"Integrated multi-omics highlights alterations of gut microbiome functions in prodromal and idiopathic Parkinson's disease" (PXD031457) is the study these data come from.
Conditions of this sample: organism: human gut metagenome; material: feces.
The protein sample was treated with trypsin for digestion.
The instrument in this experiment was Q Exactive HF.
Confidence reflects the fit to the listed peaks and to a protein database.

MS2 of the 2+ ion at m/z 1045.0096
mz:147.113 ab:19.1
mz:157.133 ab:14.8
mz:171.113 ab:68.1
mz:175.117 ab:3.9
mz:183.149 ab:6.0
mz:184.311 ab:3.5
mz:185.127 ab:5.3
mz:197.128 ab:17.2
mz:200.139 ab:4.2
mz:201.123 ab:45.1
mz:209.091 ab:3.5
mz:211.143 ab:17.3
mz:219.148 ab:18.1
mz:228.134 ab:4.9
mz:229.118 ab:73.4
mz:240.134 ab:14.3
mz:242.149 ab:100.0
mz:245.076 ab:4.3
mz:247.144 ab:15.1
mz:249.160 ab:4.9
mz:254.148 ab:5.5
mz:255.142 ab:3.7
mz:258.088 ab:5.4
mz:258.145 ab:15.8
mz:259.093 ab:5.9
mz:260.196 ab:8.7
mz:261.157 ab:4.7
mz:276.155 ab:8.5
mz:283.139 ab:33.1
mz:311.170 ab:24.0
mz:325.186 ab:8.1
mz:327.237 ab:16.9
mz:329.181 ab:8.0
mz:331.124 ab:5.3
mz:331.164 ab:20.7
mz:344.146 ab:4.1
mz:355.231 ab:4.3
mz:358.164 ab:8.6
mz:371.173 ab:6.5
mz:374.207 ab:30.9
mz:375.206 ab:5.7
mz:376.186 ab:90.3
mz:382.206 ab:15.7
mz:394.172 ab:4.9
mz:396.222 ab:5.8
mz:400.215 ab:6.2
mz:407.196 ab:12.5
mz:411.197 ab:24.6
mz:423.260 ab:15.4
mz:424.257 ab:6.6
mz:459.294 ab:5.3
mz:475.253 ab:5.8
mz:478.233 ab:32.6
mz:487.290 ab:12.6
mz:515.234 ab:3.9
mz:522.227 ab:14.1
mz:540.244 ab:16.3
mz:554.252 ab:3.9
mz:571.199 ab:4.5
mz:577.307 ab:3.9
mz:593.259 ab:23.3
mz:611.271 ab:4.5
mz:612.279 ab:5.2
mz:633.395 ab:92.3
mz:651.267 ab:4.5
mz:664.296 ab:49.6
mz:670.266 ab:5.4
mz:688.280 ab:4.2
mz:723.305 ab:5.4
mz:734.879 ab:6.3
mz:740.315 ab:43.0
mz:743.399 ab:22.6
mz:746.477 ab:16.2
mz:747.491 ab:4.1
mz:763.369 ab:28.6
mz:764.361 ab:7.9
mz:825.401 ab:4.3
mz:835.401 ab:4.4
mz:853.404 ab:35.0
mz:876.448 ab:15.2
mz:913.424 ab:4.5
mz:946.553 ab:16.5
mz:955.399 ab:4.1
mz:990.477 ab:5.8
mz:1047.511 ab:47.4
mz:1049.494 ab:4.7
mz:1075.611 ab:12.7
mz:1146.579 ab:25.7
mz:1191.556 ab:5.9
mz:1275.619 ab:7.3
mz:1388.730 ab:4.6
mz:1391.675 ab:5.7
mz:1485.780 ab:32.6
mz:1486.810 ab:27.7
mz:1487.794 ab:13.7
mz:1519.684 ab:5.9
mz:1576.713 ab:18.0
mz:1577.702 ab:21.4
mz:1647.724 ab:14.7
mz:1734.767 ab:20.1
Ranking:
1. VAAISAGDEEVGNLVADAMEK: firm, 99%
Mods: none
Monoisotopic mass: 2088.0045 Da
Precursor error: +0.1 ppm
Precursor neutral mass: 2088.005 Da
Residues the ladder does not order: V1-A2, S5-A6, D8-E9, G12-N13
Peak labels: 147.113 = y1, 171.113 = b2, 242.149 = b3, 258.145 = y2-H2O, 276.155 = y2, 327.237 = a4, 329.181 = ISAG internal, 331.124 = SAGD internal, 355.231 = b4, 358.164 = EEV internal, 407.196 = y3, 424.257 = b5-H2O, 478.233 = y4, 593.259 = y5, 664.296 = y6, 763.369 = y7, 764.361 = y7 M+1, 876.448 = y8, 1047.511 = y10, 1146.579 = y11, 1275.619 = y12, 1519.684 = y14, 1576.713 = y15, 1577.702 = y15 M+1, 1734.767 = y17